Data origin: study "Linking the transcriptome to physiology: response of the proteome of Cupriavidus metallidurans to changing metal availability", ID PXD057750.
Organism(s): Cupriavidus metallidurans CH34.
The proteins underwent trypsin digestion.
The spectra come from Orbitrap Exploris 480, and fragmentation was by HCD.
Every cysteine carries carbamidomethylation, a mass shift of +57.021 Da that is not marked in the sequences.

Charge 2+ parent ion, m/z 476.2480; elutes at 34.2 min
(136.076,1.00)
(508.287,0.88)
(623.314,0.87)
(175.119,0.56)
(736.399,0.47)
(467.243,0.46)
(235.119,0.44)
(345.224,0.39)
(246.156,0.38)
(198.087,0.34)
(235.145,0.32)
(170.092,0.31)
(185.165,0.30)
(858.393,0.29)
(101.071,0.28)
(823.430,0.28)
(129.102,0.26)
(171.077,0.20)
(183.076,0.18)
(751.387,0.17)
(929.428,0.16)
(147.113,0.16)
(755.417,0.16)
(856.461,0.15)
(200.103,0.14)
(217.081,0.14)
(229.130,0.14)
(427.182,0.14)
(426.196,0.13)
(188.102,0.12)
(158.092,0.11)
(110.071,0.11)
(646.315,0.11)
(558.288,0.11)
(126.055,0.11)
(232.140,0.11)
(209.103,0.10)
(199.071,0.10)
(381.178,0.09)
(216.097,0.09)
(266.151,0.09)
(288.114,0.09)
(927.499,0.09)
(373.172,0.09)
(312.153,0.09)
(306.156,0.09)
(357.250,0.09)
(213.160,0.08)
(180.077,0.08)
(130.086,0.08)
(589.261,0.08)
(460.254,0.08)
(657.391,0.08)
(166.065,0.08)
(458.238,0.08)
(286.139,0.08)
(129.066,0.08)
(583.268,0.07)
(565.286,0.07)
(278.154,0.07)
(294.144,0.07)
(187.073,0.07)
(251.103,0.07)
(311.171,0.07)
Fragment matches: a(1) at 101.071; Imm-Y at 136.076; y(1)-NH3 at 158.092; y(1) at 175.119; a(2) at 188.102; b(2)-H2O at 198.087; b(2)-NH3 at 199.071; b(2) at 216.097; y(2)-NH3 at 229.130; y(2) at 246.156; b(3)-H2O at 311.171; b(3)-NH3 at 312.153; y(3) at 345.224; b(4)-H2O at 426.196; b(4)-NH3 at 427.182; parent-H2O++ at 467.243; y(4) at 508.287; b(5)-H2O at 589.261; y(5) at 623.314; y(6) at 736.399; y(7) at 823.430
Possible identities:
#1 QSLDYVAR, probability 0.99
Formula: C41H66N12O14
Calculated mass: 950.4821 Da
Precursor mass error: -0.7 ppm
Protein's organism: Cupriavidus metallidurans
Precursor neutral mass: 950.481 Da
Residues the ladder does not order: none
Probably mixed in: YVPHAPDGEVEGR (3+, m/z 475.90): y(2) at 232.140; y(4) at 460.254; y(6) at 646.315; y(8) at 858.393; y(9) at 929.428